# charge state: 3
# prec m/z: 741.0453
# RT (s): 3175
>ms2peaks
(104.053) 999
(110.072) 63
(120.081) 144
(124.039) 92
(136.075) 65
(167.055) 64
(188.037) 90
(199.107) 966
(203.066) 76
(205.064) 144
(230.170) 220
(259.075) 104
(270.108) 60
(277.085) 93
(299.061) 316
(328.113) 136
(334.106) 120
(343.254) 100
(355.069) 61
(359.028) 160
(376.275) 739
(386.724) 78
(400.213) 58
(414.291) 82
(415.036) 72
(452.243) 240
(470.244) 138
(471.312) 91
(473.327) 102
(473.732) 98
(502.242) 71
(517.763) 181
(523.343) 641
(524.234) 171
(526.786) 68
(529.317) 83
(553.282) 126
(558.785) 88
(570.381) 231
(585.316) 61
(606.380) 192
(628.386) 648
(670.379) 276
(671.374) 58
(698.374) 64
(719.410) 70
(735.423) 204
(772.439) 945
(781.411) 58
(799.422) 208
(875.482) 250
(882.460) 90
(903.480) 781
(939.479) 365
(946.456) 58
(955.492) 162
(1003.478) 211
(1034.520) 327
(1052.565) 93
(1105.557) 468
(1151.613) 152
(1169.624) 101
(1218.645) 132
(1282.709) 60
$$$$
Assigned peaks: 376.275: y1; 523.343: y2; 670.379: y3; 799.422: y4; 400.213: y4++; 946.456: y5; 473.732: y5++; 1003.478: y6; 502.242: y6++; 558.785: y7++; 343.254: b1; 414.291: b2; 471.312: b3; 570.381: b4; 772.439: b6; 903.480: b7; 1034.520: b8; 1105.557: b9; 1218.645: b10; 606.380: y3-CH4SO; 735.423: y4-CH4SO; 781.411: y4-H2O; 882.460: y5-CH4SO; 939.479: y6-CH4SO; 470.244: y6-CH4SO++; 1052.565: y7-CH4SO; 526.786: y7-CH4SO++; 875.482: a7; 203.066: int(SD); 205.064: int(GM(ox)); 259.075: int(M(ox)E-H2O); 277.085: int(M(ox)E); 334.106: int(SDM); 104.053: Imm-M; 120.081: Imm-F; 230.170: intact tag
First choice: (tmt)-IAGVSDMMALGM(ox)EM(ox)FK(tmt)
Estimated confidence: very strong
PTMs: a TMT 6/10/11-plex tag on the N-terminus, oxidation on M12, oxidation on M14 and a TMT 6/10/11-plex tag on K16; Precursor mass error: +3.3 ppm; Cleavages seen: 14 of 15; From protein: inorganic diphosphatase (DQK91_20870, A0A6M4XCM7); Order not fixed by the main ion series: S5-D6

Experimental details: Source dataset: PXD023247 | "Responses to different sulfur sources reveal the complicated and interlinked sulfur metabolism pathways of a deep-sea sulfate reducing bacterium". Sample source (organism): Oceanidesulfovibrio marinus. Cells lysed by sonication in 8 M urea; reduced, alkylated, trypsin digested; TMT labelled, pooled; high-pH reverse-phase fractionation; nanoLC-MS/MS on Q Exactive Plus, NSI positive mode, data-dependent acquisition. The sample: run type: fraction series; strain: CS1; material: cells. The digestion used trypsin. Fragment spectra were generated by HCD and measured on Q Exactive Plus.